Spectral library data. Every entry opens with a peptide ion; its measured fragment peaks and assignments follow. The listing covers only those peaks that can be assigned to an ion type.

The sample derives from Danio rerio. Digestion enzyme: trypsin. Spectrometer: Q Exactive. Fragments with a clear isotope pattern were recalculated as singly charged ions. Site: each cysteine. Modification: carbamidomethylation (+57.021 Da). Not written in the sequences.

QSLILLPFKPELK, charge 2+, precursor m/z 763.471
101.071 9 a1
120.081 24 imm(F)
129.102 22 y1-H2O
130.086 7 y1-NH3
147.113 16 y1
173.128 6 internal-SL-CO
188.103 6 a2
198.087 12 b2-H2O
199.071 4 b2-NH3
199.180 8 internal-LI-CO
201.123 9 internal-SL
211.144 4 internal-LP
216.098 22 b2
217.134 5 internal-PF-CO
227.103 8 internal-PE
227.175 11 internal-LI
245.129 8 internal-PF
260.196 18 y2
296.196 6 internal-SLI-H2O
301.187 4 a3
311.171 26 b3-H2O
312.153 4 b3-NH3
314.207 8 internal-SLI
329.182 42 b3
340.187 8 internal-PEL
340.259 4 internal-LIL
373.223 25 internal-PFK
414.270 4 a4
424.256 13 b4-H2O
425.237 25 b4-NH3
427.292 5 internal-SLIL
442.265 18 b4
468.279 5 y4-H2O
486.292 58 y4
537.340 9 b5-H2O
538.325 8 b5-NH3
555.346 7 b5
614.385 9 y5
650.417 7 b6-H2O
712.400 15 internal-PFKPEL
858.506 100 y7
971.590 36 y8
1084.676 31 y9
1197.757 14 y10
ID confidence: 99%

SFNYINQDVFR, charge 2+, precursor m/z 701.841
101.071 34 imm(Q)
120.081 100 imm(F)
136.076 59 imm(Y)
175.119 33 y1
207.112 75 a2
235.109 31 b2
349.151 17 b3
421.256 14 y3
664.336 10 y5
761.356 11 y6-NH3
778.384 70 y6
891.465 55 y7
1054.534 34 y8
1168.571 32 y9
ID confidence: 99%